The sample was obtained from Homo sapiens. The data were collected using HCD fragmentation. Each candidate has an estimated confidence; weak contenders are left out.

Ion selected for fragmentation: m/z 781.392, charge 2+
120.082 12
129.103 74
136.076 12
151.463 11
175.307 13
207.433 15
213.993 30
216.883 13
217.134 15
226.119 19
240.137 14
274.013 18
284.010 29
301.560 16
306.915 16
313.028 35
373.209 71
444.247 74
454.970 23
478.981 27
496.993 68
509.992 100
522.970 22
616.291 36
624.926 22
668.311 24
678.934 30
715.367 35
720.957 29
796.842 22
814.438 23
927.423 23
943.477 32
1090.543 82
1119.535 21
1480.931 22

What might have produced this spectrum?
KDVEFEVVGDAPEK
Certainty: 0.99

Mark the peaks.
* 120.082 = F immonium
* 129.103 = y1-H2O
* 226.119 = b2-H2O
* 373.209 = y3
* 444.247 = y4
* 616.291 = y6
* 715.367 = y7
* 814.438 = y8
* 943.477 = y9
* 1090.543 = y10

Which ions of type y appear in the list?
y3, y4, y6, y7, y8, y9 and y10.